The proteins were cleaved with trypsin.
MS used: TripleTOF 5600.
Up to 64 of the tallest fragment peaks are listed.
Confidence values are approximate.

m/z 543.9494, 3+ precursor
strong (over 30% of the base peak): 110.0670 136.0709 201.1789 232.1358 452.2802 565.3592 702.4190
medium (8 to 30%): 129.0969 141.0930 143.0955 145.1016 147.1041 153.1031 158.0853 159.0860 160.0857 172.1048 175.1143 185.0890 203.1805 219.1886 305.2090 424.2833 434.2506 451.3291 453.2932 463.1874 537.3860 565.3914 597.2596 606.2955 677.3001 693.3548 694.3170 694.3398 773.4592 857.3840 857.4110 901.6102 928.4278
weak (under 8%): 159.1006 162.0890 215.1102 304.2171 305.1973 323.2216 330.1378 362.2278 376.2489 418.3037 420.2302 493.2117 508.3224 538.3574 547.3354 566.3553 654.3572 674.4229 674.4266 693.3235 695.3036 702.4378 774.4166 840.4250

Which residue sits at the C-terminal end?
R (arginine).

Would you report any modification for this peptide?
Yes. What should be reported: an iTRAQ 8-plex tag on the N-terminus.

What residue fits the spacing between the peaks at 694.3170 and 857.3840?
The difference is 163.0670, which corresponds to tyrosine (Y), residue mass 163.0633.

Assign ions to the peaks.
{"232.1358": "y2 +GR", "597.2596": "y5 +SYD", "694.3170": "y6 +P", "857.3840": "y7 +Y", "928.4278": "y8 +A", "452.2802": "b1 +[iTRAQ8plex]-F", "565.3592": "b2 +L", "702.4190": "b3 +H", "773.4592": "b4 +A", "215.1102": "y2-NH3", "330.1378": "y3-NH3", "493.2117": "y4-NH3", "677.3001": "y6-NH3", "424.2833": "a1", "674.4266": "a3"}

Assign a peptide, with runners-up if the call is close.
1) [iTRAQ8plex]-FLHAYPSYDGR, high, 99%